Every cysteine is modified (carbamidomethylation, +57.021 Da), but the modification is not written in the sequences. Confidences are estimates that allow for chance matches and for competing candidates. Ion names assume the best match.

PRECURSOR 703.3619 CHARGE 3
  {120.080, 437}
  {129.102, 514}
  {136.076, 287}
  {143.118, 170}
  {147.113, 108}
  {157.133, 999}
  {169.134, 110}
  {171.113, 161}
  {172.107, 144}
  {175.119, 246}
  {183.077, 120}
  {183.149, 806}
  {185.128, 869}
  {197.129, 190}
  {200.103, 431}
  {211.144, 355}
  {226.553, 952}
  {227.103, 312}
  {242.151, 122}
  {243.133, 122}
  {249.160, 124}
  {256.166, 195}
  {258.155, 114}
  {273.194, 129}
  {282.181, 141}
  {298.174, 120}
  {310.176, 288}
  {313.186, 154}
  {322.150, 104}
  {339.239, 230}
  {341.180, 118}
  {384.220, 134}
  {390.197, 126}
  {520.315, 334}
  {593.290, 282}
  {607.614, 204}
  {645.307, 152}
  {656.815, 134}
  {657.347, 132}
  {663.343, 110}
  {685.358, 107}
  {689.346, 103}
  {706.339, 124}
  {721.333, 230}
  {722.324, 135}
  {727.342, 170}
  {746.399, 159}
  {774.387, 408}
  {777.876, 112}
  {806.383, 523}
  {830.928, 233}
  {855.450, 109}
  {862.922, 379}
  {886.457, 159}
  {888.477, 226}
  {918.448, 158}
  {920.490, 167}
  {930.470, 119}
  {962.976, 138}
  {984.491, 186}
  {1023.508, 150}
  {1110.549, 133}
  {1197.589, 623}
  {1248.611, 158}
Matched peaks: 175.119 [y1]; 322.150 [y2]; 727.342 [y5]; 855.450 [y6]; 984.491 [y7]; 656.815 [y10 2+]; 721.333 [y11 2+]; 777.876 [y12 2+]; 806.383 [y13 2+]; 862.922 [y14 2+]; 185.128 [b2]; 256.166 [b3]; 384.220 [b4]; 258.155 [y2-CH4SO]; 663.343 [y5-CH4SO]; 1248.611 [y10-CH4SO]; 774.387 [y13-CH4SO 2+]; 830.928 [y14-CH4SO 2+]; 918.448 [y15-NH3 2+]; 157.133 [a2]; 313.186 [int. LAQ]; 136.076 [imm(Y)]
Best candidate: ALAQLGIENDVEKYLEM[Oxidation]R - 99%
Monoisotopic mass: 2107.0620 Da | Precursor mass error: +0.9 ppm | Share of listed intensity explained: 38% | Cleavages seen: 12 of 17 | Taxon: Fervidobacterium pennivorans | Precursor neutral mass: 2107.064 Da

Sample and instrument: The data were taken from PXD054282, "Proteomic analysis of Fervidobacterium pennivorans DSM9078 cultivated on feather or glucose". The analysed material came from Fervidobacterium pennivorans DSM 9078. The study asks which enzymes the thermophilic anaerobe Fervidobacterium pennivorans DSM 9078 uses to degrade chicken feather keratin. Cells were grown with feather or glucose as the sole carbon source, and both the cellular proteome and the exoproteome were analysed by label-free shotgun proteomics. Experimental condition: strain: DSM 9078; genome: CP003260. Digestion was done with trypsin. Instrument = Orbitrap Exploris 480.